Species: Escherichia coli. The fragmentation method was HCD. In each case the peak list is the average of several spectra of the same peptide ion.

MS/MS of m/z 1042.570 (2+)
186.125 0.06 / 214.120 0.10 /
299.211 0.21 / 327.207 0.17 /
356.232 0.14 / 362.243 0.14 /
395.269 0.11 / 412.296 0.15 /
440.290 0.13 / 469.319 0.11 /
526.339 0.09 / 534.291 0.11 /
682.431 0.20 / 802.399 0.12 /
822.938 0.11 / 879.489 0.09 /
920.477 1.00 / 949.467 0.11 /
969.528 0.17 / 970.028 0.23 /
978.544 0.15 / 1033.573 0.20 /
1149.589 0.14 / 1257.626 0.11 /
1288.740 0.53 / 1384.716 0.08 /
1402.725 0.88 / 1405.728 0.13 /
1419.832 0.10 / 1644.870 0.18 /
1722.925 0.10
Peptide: VGGLLGGKPGVTVFHMGDSKK
Posterior probability: 99%
Bond coverage: 11 of 20
From protein: Isoaspartyl dipeptidase (iadA, P39377)
Organism: Escherichia coli
Residues the ladder does not order: V1-G3, G6-K8, P9-V11, T12-V13, G17-D18, S19-K20
Assignments:
186.125 0.06 = a3 / 214.120 0.10 = b3 /
299.211 0.21 = a4 / 327.207 0.17 = b4 /
356.232 0.14 = internal LGGK / 362.243 0.14 = y3 /
395.269 0.11 = none / 412.296 0.15 = a5 /
440.290 0.13 = b5 / 469.319 0.11 = none /
526.339 0.09 = none / 534.291 0.11 = y5 /
682.431 0.20 = b8 / 802.399 0.12 = y7 /
822.938 0.11 = y16^2+ / 879.489 0.09 = y17^2+ /
920.477 1.00 = none / 949.467 0.11 = y8 /
969.528 0.17 = b20^2+ / 970.028 0.23 = b20^2+ isotope /
978.544 0.15 = none / 1033.573 0.20 = prec-H2O^2+ /
1149.589 0.14 = y10 / 1257.626 0.11 = none /
1288.740 0.53 = none / 1384.716 0.08 = y13-H2O /
1402.725 0.88 = y13 / 1405.728 0.13 = none /
1419.832 0.10 = b15 / 1644.870 0.18 = y16 /
1722.925 0.10 = b18